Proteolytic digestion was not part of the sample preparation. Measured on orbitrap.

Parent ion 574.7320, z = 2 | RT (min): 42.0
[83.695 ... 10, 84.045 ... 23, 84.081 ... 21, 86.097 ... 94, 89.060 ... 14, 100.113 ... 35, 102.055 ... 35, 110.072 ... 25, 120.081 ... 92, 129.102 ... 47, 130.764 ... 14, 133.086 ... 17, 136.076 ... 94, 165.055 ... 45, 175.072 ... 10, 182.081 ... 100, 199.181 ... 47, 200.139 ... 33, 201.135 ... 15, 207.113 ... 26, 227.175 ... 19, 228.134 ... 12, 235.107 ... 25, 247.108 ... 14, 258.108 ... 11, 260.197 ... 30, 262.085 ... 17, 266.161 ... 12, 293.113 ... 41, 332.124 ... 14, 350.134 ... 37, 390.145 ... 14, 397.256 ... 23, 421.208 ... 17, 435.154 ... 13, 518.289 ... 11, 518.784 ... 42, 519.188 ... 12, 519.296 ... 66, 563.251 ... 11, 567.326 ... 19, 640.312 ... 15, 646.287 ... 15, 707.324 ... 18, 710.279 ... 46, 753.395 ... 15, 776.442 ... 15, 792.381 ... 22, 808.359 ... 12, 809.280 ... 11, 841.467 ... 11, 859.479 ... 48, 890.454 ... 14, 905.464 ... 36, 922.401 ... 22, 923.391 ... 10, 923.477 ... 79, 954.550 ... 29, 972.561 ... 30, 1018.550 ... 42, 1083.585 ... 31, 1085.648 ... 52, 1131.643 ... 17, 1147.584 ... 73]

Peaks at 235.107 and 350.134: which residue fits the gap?
They sit 115.027 apart, and that matches aspartate (D) (residue mass 115.027).

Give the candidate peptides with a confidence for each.
1) FSDVNM[Oxidation]QEY	confident, 99%

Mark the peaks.
y1 (182.081) | b2 (235.107) | b3 (350.134) | b5 (563.251) | b6 (710.279) | y2-H2O (293.113) | b3-H2O (332.124) | b6-CH4SO (646.287) | a2 (207.113) | int NM[Oxidation]Q (390.145) | int NM[Oxidation]QE (519.188) | E-H2O immonium (84.045) | E immonium (102.055) | F immonium (120.081) | Y immonium (136.076)
Apparently also in the isolation window: ILM[Oxidation]EHIHKL/2 at m/z 575.32, with b2 (227.175) | y2 (260.197) | y3 (397.256) | b5 (640.312) | b6 (753.395) | y6 (776.442) | b7 (890.454) | y7 (923.477) | b8 (1018.550)